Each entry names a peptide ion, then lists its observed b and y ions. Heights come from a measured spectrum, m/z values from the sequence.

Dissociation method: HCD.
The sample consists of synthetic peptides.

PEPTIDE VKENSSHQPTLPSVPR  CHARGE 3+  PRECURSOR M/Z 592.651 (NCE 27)
175.119 1 y1
228.171 13 b2
272.172 4 y2
278.166 23 y5^2
334.708 2 y6^2
357.213 5 b3
371.240 1 y3
391.693 4 b7^2
433.758 34 y8^2
455.723 58 b8^2
458.272 5 y4
497.788 2 y9^2
504.249 3 b9^2
554.773 17 b10^2
555.325 100 y5
566.317 3 y10^2
609.833 2 y11^2
611.315 27 b11^2
653.349 3 y12^2
668.409 15 y6
710.371 11 y13^2
769.457 9 y7
774.892 61 y14^2
782.379 21 b7
838.939 5 y15^2
866.509 76 y8
910.438 22 b8
994.568 4 y9
1221.622 5 b11

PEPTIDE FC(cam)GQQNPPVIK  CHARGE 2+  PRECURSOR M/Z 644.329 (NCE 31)
147.113 46 y1
260.197 23 y2
308.106 45 b2
365.128 5 b3
456.318 17 y4
493.186 7 b4
553.371 100 y5
570.795 18 y10^2
667.414 25 y6
735.288 6 b6
795.472 20 y7
923.531 7 y8
980.552 88 y9

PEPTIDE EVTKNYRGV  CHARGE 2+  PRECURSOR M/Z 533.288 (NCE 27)
229.118 26 b2
330.166 7 b3
331.209 5 y3
368.709 14 y6^2
419.233 100 y7^2
446.238 8 b7^2
458.261 3 b4
468.767 27 y8^2
474.749 14 b8^2
494.272 19 y4
572.304 3 b5
608.315 75 y5
736.410 32 y6
837.458 76 y7

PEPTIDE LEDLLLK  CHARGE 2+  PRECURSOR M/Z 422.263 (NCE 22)
147.113 8 y1
243.134 39 b2
260.197 7 y2
358.161 6 b3
373.281 4 y3
471.245 4 b4
486.365 6 y4
584.329 5 b5
601.392 100 y5
697.413 2 b6
730.435 75 y6

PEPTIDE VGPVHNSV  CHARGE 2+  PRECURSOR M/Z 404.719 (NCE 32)
118.086 28 y1
157.097 42 b2
205.118 22 y2
319.161 10 y3
326.674 43 y6^2
346.180 6 b7^2
355.185 9 y7^2
456.220 94 y4
490.277 3 b5
555.289 18 y5
604.320 5 b6
652.341 34 y6
691.352 20 b7
709.363 100 y7

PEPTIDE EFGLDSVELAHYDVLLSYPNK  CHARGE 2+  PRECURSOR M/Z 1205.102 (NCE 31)
147.113 4 y1
261.156 9 y2
277.118 2 b2
334.140 9 b3
358.208 100 y3
447.224 2 b4
521.272 20 y4
562.251 3 b5
608.304 22 y5
649.283 2 b6
674.848 2 y11^2
721.388 12 y6
738.836 2 b13^2
748.351 3 b7
788.370 2 b14^2
831.430 4 y14^2
834.472 8 y7
844.912 2 b15^2
877.394 6 b8
880.965 2 y15^2
924.481 9 y16^2
933.540 6 y8
981.994 2 y17^2
990.478 3 b9
1048.567 7 y9
1061.515 3 b10
1067.047 5 y19^2
1140.581 2 y20^2
1198.574 6 b11
1211.631 12 y10
1348.690 21 y11
1361.637 5 b12
1419.727 16 y12
1476.664 7 b13
1532.811 9 y13
1575.733 8 b14
1661.853 12 y14
1688.817 9 b15
1760.922 2 y15
1801.901 6 b16
1847.954 3 y16
1888.933 2 b17
1962.981 2 y17

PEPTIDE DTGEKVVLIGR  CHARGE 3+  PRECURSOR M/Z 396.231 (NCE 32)
173.116 3 y3^2
175.119 25 y1
217.082 15 b2
229.658 2 y4^2
232.140 49 y2
274.103 2 b3
345.224 100 y3
392.774 7 y7^2
403.146 15 b4
458.309 98 y4
485.806 7 y9^2
531.241 9 b5
536.330 2 y10^2
557.377 69 y5
630.309 43 b6
656.445 46 y6
729.378 16 b7
784.540 9 y7
842.462 2 b8

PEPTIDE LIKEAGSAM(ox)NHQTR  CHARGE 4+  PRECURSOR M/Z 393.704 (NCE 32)
175.119 34 y1
227.175 13 b2
268.126 6 y6^3
271.146 29 y4^2
276.167 56 y2
320.815 1 y8^3
328.167 17 y5^2
401.685 39 y6^2
404.225 100 y3
437.203 54 y7^2
449.214 62 y12^3
480.719 42 y8^2
484.313 11 b4
486.909 2 y13^3
509.230 63 y9^2
541.284 79 y4
544.749 76 y10^2
609.270 59 y11^2
612.372 2 b6
655.327 88 y5
673.318 19 y12^2
699.404 2 b7
802.362 19 y6
873.400 11 y7
960.432 4 y8
1017.453 11 y9

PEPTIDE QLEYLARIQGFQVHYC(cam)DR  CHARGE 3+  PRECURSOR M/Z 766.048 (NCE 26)
175.119 21 y1
242.150 21 b2
371.193 14 b3
375.653 21 y5^2
425.187 7 y6^2
591.261 7 y9^2
613.240 21 y4
750.299 36 y5
825.402 29 y13^2
849.367 14 y6
881.944 29 y14^2
963.476 50 y15^2
977.426 7 y7
1027.997 100 y16^2
1061.512 7 b17^2
1084.539 14 y17^2

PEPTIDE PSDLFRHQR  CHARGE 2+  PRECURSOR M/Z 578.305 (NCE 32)
175.119 35 y1
185.092 5 b2
300.119 16 b3
303.178 6 y2
413.203 5 b4
428.749 100 y6^2
440.236 18 y3
486.262 11 y7^2
491.249 12 b8^2
529.778 11 y8^2
596.338 4 y4
716.373 10 b6
853.432 7 b7
981.490 20 b8

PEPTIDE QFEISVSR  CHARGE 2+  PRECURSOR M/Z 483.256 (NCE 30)
175.119 7 y1
262.151 15 y2
276.134 4 b2
361.219 13 y3
405.177 6 b3
448.251 100 y4
561.336 51 y5
690.378 65 y6
837.446 12 y7